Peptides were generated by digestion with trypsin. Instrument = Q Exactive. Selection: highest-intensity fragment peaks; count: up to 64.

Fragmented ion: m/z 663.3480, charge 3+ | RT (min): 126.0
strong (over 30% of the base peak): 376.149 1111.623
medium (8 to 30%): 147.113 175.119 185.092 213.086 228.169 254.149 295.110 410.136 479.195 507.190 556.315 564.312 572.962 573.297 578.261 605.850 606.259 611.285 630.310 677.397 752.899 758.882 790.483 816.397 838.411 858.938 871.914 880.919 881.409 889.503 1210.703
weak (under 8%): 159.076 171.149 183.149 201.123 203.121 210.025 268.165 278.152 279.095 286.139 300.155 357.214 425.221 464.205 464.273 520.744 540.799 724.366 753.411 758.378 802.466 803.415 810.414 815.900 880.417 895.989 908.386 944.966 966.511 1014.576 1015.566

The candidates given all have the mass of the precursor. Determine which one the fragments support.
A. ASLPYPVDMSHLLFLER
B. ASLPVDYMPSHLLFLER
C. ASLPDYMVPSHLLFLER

ASLPDYMVPSHLLFLER (C). A count of matched b and y ions gives 9 for A, 11 for B and 13 for C.

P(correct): 0.99
Labelled peaks: 159.08 -> b2, 175.12 -> y1, 254.15 -> b3-H2O, 376.15 -> internal PDY, 410.14 -> internal DYM, 464.27 -> y7^2+, 507.19 -> internal PDYM, 556.32 -> y9^2+, 564.31 -> y4, 572.96 -> y14^3+, 573.30 -> y14^3+ 13C, 605.85 -> y10^2+, 606.26 -> internal PDYMV, 677.40 -> y5, 752.90 -> y12^2+, 790.48 -> y6, 810.41 -> y13^2+, 858.94 -> y14^2+, 1014.58 -> y8, 1111.62 -> y9